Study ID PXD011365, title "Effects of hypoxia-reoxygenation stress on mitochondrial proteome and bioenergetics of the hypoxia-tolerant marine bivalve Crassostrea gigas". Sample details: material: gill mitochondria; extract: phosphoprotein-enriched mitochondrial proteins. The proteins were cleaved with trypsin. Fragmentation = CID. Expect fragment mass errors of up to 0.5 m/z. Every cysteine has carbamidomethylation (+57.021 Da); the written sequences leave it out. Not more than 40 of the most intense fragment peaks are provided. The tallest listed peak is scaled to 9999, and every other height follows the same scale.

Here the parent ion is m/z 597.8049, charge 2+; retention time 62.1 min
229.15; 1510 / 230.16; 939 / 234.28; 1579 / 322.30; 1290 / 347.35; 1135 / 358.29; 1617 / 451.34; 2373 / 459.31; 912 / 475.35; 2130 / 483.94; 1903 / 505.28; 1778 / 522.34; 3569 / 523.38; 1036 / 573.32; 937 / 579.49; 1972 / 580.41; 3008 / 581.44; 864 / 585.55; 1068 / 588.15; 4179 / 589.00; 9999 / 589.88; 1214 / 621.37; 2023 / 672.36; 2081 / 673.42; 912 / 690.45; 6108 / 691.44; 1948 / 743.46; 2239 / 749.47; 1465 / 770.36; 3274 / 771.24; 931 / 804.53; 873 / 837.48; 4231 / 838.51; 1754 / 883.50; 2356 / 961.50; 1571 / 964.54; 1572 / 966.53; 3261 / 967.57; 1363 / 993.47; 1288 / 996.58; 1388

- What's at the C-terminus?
  K = lysine.

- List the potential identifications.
  LDEFSQQLSK
Confidence in the match: confident

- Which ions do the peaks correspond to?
  * 229.15 = b2
* 234.28 = y2
* 347.35 = y3
* 358.29 = b3
* 475.35 = y4
* 483.94 = y8^2+
* 505.28 = b4
* 589.00 = parent-H2O^2+
* 690.45 = y6
* 691.44 = y6 13C
* 837.48 = y7
* 838.51 = y7 13C
* 961.50 = b8
* 966.53 = y8
* 967.57 = y8 13C